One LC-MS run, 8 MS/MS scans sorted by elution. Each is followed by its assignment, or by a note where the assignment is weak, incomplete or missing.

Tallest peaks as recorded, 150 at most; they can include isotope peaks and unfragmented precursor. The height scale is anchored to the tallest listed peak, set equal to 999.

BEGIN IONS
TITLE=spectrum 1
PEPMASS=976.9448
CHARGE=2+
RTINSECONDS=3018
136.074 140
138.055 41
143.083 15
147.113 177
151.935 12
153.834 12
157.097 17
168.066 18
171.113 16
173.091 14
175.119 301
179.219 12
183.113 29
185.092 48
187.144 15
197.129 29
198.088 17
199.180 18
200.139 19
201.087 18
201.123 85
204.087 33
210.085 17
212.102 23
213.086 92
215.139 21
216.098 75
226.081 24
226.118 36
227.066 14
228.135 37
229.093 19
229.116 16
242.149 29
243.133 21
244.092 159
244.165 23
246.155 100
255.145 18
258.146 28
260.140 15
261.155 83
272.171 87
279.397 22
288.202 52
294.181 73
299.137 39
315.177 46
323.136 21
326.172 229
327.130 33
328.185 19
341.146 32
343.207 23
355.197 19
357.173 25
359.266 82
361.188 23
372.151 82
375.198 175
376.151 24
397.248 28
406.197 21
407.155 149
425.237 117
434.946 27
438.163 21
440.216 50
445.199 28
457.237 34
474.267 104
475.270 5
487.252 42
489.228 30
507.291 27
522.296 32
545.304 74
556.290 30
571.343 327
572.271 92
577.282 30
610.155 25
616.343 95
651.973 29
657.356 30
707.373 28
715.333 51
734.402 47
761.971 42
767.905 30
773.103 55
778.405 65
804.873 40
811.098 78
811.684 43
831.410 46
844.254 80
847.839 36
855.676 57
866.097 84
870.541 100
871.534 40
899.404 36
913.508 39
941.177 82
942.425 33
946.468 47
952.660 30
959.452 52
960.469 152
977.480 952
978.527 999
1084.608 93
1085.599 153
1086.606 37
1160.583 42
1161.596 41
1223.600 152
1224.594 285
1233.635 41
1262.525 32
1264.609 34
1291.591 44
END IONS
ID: TTNESNM(+15.99)NVGC(+57.02)LAAVNNK
Probability: 90%
Runners-up: -
Explained intensity: 10%; Cleavages seen: 7 of 17; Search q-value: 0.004
Ion assignments: 147.113: y1+ | 185.092: b2-H2O+ | 261.155: y2+ | 299.137: b3-H2O+ | 375.198: y3+ | 457.237: y4-NH3+ | 474.267: y4+ | 475.270: y4+ 13C | 545.304: y5+ | 616.343: y6+ | 946.468: y9+

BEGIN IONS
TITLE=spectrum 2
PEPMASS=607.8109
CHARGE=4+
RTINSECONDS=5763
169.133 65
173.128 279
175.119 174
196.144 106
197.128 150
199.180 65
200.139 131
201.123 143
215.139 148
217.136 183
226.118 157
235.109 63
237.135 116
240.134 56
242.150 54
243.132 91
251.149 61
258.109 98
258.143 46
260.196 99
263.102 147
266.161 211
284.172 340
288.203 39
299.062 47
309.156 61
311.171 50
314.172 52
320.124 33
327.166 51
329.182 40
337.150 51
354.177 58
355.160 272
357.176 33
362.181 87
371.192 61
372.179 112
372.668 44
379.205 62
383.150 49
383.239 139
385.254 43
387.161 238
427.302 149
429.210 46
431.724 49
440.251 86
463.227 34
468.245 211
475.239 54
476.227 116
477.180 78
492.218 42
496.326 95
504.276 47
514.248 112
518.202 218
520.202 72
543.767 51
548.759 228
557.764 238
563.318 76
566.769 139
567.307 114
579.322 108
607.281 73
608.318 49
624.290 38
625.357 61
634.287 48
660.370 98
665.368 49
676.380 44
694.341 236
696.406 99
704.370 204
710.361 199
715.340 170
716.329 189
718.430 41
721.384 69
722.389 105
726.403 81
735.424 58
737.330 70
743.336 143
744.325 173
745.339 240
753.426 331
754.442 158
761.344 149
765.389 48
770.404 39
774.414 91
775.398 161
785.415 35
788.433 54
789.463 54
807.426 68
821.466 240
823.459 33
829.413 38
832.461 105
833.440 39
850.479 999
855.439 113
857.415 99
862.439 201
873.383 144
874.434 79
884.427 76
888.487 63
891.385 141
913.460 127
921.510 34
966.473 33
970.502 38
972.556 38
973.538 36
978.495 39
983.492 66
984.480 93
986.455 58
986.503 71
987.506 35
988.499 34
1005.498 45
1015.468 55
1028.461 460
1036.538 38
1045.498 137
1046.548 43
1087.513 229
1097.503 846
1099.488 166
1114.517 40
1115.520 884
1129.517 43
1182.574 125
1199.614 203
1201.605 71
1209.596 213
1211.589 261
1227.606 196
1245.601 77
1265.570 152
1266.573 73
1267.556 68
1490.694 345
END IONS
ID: QIHNMHIGNSLFDAPGAEIVHK
Probability: 99%
Runners-up: -
Explained intensity: 42%; Cleavages seen: 17 of 21; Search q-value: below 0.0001
Ion assignments: 226.118: int. APG | 242.150: b2+ | 258.109: int. GAE | 266.161: y2-H2O+ | 284.172: y2+ | 314.172: int. AEI | 355.160: int. PGAE | 362.181: b3-NH3+ | 371.192: int. GAEI | 372.179: b6-H2O++ | 372.668: b6-NH3++ | 379.205: b3+ | 383.150: int. HNM | 383.239: y3+ | 429.210: b7-NH3++ | 468.245: int. PGAEI | 475.239: b4-H2O+ | 476.227: b4-NH3+ | 496.326: y4+ | 514.248: b9-H2O++ | 557.764: b10-H2O++ | 566.769: b10++ | 624.290: b5+ | 625.357: y5+ | 696.406: y6+ | 735.424: y7-H2O+ | 743.336: b6-H2O+ | 744.325: b6-NH3+ | 745.339: b13-H2O++ | 753.426: y7+ | 761.344: b6+ | 829.413: b15-H2O++ | 832.461: y8-H2O+ | 833.440: y8-NH3+ | 850.479: y8+ | 857.415: b7-NH3+ | 874.434: b7+ | 913.460: b8-H2O+ | 921.510: y9+ | 1028.461: b9-NH3+ | 1036.538: y10+ | 1045.498: b9+ | 1114.517: b10-H2O+ | 1115.520: b10-NH3+ | 1227.606: b11-H2O+ | 1245.601: b11+ | 1490.694: b13-NH3+

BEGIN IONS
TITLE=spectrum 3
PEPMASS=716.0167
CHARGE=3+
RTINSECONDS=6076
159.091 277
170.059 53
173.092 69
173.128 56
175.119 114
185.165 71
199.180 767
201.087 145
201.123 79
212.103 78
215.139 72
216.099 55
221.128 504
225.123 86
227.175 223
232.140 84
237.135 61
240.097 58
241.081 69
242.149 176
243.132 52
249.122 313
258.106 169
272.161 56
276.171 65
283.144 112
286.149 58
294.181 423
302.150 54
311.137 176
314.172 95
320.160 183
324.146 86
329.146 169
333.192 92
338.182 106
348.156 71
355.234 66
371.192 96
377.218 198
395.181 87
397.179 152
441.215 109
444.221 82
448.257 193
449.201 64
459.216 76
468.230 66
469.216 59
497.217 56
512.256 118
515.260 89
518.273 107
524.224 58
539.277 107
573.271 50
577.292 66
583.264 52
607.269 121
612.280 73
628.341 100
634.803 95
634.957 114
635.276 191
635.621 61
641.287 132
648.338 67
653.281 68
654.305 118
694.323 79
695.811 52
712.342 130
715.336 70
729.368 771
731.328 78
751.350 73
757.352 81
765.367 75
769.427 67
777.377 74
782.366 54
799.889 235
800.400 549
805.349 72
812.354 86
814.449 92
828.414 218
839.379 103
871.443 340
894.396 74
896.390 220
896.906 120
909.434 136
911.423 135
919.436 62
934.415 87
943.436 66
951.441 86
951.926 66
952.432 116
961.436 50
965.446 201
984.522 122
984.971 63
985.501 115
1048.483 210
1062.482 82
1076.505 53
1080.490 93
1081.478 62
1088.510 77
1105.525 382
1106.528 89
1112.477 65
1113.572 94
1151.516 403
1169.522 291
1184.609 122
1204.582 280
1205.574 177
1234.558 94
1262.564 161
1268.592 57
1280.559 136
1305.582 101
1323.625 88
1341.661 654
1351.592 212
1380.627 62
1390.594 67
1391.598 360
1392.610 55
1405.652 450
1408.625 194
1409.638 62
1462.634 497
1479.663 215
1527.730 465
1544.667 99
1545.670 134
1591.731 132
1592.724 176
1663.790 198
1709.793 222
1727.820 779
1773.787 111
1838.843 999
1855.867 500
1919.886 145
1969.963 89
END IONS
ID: ILQEAWHVGRDEAEAM(+15.99)FK
Probability: 99%
Runners-up: -
Explained intensity: 34%; Cleavages seen: 11 of 17; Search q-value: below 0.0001
Ion assignments: 159.091: immonium W | 199.180: a2+ | 227.175: b2+ | 276.171: y2-H2O+ | 294.181: y2+ | 348.156: y6-NH3++ | 355.234: b3+ | 377.218: y3-CH4SO+ | 441.215: y3+ | 448.257: y4-CH4SO+ | 512.256: y4+ | 634.803: y11++ | 641.287: y5+ | 648.338: y6-CH4SO+ | 694.323: y6-H2O+ | 712.342: y6+ | 777.377: y7-CH4SO+ | 951.441: y16-H2O++ | 951.926: y16-NH3++ | 952.432: y16-NH3++ 13C | 1105.525: y10-CH4SO+ | 1106.528: y10-CH4SO+ 13C | 1151.516: y10-H2O+ | 1169.522: y10+ | 1268.592: y11+ | 1341.661: y12-CH4SO+ | 1405.652: y12+ | 1527.730: y13-CH4SO+ | 1591.731: y13+ | 1592.724: y13+ 13C | 1727.820: y15-CH4SO+ | 1773.787: y15-H2O+ | 1855.867: y16-CH4SO+ | 1919.886: y16+
Probable co-eluting peptide: TFAELAAPNGQWK (2+, m/z 716.86): 249.122: b2+ | 320.160: b3+ | 333.192: y2+ | 449.201: b4+ | 518.273: y4+ | 729.368: y6+ | 800.400: y7+ | 871.443: y8+ | 984.522: y9+ | 1113.572: y10+ | 1184.609: y11+

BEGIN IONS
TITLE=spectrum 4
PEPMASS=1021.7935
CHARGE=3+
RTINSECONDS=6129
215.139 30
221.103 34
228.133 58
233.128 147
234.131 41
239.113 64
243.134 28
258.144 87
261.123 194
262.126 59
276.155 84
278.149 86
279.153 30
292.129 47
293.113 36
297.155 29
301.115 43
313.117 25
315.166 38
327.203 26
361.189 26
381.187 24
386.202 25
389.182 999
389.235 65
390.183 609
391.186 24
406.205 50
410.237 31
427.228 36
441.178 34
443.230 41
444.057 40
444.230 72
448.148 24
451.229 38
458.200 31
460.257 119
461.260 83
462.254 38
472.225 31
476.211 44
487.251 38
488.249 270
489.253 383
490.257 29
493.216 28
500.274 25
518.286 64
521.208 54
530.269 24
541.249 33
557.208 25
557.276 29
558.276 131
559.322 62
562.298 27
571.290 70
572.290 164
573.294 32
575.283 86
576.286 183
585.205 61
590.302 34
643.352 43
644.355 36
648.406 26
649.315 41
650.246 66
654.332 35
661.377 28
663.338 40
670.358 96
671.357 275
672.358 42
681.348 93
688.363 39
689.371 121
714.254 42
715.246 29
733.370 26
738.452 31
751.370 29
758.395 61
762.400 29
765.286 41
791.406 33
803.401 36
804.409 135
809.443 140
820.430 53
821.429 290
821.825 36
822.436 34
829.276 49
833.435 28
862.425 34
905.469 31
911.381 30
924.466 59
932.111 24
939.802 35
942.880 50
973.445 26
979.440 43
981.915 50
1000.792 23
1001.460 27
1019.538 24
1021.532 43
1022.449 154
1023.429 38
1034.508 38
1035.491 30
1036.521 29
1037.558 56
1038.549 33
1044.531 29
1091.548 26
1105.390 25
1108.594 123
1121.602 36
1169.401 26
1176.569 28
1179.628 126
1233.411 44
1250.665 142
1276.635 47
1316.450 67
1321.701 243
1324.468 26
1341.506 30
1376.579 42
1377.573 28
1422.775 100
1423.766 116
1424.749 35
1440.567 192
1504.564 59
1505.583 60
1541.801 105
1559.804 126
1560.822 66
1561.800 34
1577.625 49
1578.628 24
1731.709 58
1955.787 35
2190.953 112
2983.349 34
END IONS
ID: NADM(+15.99)HEDM(+15.99)QETAVHTAAAALDKYEIEK
Probability: 99%
Runners-up: -
Explained intensity: 27%; Cleavages seen: 19 of 26; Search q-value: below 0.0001
Ion assignments: 258.144: y2-H2O+ | 276.155: y2+ | 293.113: b5++ | 301.115: b3+ | 315.166: int. TAAA | 327.203: int. AAAL | 381.187: int. HTAA | 389.235: y3+ | 448.148: b4+ | 500.274: y4-H2O+ | 518.286: y4+ | 521.208: b5-CH4SO+ | 585.205: b5+ | 663.338: y5-H2O+ | 681.348: y5+ | 714.254: b6+ | 765.286: b7-CH4SO+ | 809.443: y6+ | 821.429: y15-NH3++ | 829.276: b7+ | 924.466: y7+ | 942.880: b17++ | 1019.538: y8-H2O+ | 1037.558: y8+ | 1044.531: y19++ | 1091.548: y9-NH3+ | 1108.594: y9+ | 1179.628: y10+ | 1233.411: b10+ | 1250.665: y11+ | 1316.450: b11-H2O+ | 1321.701: y12+ | 1341.506: b12-CH4SO+ | 1440.567: b13-CH4SO+ | 1504.564: b13+ | 1541.801: y14-H2O+ | 1559.804: y14+ | 1577.625: b14-CH4SO+ | 1578.628: b14-CH4SO+ 13C | 1955.787: b18+

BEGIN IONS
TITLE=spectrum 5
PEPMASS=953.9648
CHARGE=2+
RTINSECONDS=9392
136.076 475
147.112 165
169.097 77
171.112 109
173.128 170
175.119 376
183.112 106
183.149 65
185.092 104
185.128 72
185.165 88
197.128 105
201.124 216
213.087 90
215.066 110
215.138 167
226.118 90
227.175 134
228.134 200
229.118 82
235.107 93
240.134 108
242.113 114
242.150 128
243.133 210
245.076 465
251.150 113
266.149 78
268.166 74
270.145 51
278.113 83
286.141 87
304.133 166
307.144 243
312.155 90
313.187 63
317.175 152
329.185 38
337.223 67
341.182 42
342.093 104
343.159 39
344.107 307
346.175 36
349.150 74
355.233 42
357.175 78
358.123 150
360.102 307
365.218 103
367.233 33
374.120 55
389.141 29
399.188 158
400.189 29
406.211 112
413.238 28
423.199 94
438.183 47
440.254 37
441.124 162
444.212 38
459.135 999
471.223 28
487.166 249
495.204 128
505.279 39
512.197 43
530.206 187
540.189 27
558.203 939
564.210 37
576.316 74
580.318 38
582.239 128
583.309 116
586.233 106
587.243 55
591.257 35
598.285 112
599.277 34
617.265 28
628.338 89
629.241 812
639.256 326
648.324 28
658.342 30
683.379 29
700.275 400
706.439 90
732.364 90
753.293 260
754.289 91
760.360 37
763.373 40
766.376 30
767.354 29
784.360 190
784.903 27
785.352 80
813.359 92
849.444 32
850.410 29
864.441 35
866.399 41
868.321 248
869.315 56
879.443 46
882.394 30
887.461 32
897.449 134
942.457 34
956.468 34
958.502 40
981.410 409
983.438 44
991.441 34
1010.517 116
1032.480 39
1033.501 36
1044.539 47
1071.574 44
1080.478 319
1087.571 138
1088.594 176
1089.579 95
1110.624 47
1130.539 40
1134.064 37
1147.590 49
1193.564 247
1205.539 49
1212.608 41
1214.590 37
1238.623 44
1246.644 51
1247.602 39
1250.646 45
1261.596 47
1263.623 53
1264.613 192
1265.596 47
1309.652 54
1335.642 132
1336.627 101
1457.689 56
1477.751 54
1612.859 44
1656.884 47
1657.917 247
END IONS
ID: not identified

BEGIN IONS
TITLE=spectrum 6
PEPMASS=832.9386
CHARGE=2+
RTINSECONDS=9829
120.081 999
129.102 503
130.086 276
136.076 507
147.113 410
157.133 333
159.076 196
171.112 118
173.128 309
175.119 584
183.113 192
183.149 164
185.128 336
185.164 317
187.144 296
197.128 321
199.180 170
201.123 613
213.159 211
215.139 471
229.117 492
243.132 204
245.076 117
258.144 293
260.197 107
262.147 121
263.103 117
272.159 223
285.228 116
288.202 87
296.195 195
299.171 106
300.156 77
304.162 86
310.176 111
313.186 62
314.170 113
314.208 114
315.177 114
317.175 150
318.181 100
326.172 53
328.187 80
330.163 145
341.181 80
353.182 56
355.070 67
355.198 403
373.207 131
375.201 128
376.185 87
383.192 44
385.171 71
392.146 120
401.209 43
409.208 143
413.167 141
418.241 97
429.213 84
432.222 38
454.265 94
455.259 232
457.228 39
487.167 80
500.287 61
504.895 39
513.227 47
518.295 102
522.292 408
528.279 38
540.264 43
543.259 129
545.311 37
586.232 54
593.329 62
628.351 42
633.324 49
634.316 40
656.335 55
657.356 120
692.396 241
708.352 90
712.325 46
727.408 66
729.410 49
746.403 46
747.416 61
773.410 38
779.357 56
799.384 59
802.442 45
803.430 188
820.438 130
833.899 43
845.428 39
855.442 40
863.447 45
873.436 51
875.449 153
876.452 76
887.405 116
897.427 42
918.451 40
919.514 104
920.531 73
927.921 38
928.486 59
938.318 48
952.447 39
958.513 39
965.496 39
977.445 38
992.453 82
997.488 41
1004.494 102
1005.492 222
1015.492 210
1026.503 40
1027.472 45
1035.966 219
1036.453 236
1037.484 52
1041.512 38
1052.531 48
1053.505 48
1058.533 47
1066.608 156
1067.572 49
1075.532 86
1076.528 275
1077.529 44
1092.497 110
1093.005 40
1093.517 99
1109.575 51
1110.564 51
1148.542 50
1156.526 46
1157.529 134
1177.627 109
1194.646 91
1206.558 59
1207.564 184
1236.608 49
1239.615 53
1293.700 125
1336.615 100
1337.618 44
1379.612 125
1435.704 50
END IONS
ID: VITIDASGTVDAIFDK
Probability: 90%
Runners-up: -
Explained intensity: 19%; Cleavages seen: 9 of 15; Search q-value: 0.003
Ion assignments: 120.081: immonium F | 129.102: y1-H2O+ | 130.086: y1-NH3+ | 147.113: y1+ | 185.164: a2+ | 213.159: b2+ | 296.195: b3-H2O+ | 314.208: b3+ | 409.208: y3+ | 522.292: y4+ | 593.329: y5+ | 708.352: y6+ | 965.496: y9+ | 1052.531: y10+ | 1435.704: y14-NH3+

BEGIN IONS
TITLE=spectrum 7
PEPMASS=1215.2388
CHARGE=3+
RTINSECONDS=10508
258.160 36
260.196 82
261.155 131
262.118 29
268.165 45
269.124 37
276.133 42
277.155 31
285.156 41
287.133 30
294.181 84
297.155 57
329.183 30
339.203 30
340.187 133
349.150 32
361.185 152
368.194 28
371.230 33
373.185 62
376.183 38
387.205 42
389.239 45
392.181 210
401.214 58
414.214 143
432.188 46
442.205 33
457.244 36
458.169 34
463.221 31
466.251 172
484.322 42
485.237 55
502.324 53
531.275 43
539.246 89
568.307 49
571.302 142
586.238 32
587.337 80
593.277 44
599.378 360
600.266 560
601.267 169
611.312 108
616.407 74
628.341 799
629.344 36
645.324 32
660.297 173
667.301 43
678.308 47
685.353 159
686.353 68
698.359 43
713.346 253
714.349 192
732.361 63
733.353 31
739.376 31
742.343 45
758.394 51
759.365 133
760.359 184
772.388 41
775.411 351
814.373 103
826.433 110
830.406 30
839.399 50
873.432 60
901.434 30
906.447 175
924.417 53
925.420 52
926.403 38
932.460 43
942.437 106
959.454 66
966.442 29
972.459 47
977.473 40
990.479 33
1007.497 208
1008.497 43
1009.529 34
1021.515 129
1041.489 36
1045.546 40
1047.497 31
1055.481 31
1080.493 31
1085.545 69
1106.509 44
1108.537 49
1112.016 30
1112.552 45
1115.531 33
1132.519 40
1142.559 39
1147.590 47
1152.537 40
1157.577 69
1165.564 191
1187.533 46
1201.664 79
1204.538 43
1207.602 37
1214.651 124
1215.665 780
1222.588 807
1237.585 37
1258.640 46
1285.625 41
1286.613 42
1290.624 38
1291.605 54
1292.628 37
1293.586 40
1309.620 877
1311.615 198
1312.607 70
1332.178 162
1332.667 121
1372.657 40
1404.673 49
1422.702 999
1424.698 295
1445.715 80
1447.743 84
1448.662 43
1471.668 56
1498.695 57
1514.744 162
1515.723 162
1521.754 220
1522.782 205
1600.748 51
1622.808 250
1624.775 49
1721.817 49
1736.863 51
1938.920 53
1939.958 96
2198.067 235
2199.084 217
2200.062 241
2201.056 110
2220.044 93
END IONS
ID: VWQVNAVTHSYWASFSHEPFQSIQFQYDNK
Probability: 90%
Runners-up: -
Explained intensity: 7%; Cleavages seen: 13 of 29; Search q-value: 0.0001
Ion assignments: 258.160: a2+ | 261.155: y2+ | 376.183: y3+ | 414.214: b3+ | 539.246: y4+ | 667.301: y5+ | 698.359: b6+ | 814.373: y6+ | 924.417: y7-H2O+ | 925.420: y7-H2O+ 13C | 932.460: b16++ | 942.437: y7+ | 1142.559: y9+ | 1187.533: b20++ | 1285.625: b11+ | 1514.744: y12+

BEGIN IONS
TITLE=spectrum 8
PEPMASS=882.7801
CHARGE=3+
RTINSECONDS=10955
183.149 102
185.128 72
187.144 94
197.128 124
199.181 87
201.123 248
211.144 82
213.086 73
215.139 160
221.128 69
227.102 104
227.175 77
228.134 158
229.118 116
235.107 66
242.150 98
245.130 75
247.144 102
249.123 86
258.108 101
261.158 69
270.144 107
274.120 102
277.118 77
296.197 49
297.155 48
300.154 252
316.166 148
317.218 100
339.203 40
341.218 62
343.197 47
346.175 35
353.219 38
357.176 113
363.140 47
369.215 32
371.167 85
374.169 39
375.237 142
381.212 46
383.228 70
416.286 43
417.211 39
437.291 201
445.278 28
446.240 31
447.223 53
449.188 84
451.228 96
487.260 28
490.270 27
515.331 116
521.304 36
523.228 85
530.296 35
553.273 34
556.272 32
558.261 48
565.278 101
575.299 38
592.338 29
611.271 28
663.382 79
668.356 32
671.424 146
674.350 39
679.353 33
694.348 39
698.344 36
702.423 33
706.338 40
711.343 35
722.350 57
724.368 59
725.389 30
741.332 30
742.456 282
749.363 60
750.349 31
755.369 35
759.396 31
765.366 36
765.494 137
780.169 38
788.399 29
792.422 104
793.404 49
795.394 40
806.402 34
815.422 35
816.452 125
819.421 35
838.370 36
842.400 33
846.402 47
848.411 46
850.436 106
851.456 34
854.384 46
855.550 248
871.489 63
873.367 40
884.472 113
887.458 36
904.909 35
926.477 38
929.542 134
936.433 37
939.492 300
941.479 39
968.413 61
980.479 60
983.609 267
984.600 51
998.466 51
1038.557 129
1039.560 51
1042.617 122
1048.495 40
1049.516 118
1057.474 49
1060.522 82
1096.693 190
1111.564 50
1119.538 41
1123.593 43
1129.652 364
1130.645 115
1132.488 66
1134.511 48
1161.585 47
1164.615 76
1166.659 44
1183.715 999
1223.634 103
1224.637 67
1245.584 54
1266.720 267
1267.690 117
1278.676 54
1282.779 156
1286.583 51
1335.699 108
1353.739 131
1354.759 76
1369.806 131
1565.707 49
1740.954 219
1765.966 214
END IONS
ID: FVSVTLYGDGAANQGQVFEAFNIAK
Probability: 90%
Runners-up: -
Explained intensity: 11%; Cleavages seen: 8 of 24; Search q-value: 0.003
Ion assignments: 201.123: y2-NH3+ | 247.144: b2+ | 316.166: b3-H2O+ | 445.278: y4+ | 575.299: y10-NH3++ | 592.338: y5+ | 663.382: y6+ | 724.368: y13-H2O++ | 792.422: y7+ | 939.492: y8+ | 1038.557: y9+ | 1039.560: y9+ 13C | 1223.634: y11+ | 1224.637: y11+ 13C
Probable co-eluting peptide: VAADIFYQPQSDKEAEILTIVGLK (3+, m/z 883.48): 242.150: b3+ | 317.218: y3+ | 357.176: b4+ | 416.286: y4+

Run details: This one is from Schistosoma mansoni. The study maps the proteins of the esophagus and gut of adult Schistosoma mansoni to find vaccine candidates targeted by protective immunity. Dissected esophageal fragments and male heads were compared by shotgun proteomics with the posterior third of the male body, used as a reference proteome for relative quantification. The sample: material: male head; time: adult, 45 days after mouse infection; sex: male. Peptides were generated by digestion with trypsin.